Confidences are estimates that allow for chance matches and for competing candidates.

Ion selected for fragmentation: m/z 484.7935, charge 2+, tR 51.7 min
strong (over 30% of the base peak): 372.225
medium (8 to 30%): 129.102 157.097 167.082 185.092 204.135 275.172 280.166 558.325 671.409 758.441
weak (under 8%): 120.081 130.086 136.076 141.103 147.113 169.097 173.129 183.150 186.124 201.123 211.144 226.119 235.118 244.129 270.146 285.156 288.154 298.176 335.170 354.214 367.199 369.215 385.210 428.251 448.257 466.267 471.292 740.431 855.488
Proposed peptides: {"IPSLSVPAGK": 0.99}
PTMs: none
Chemical formula: C44H77N11O13
Precursor mass error: +2.3 ppm
From protein: Glutamyl-tRNA(Gln) amidotransferase subunit A (gatA, Q73Q68)
Protein positions: 443-452
Precursor neutral mass: 967.572 Da
Peaks accounted for:
mz,ion
129.102,y1-H2O
130.086,y1-NH3
141.103,internal-PA-CO
147.113,y1
157.097,internal-PS-CO
167.082,internal-PS-H2O
169.097,internal-PA
173.129,internal-SL-CO
183.150,a2
185.092,internal-PS
186.124,y2-H2O
201.123,internal-SL
204.135,y2
211.144,b2
226.119,internal-PAG
270.146,internal-SLS-H2O
275.172,y3
280.166,b3-H2O
288.154,internal-SLS
298.176,b3
354.214,y4-H2O
372.225,y4
385.210,internal-PSLS
428.251,y9++
471.292,y5
558.325,y6
671.409,y7
740.431,y8-H2O
758.441,y8
855.488,y9

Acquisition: The sample derives from Treponema denticola ATCC 35405. Sample conditions: strain: ATCC 35405. Proteins were cut into peptides with trypsin. Instrument and fragmentation method: Q Exactive, HCD.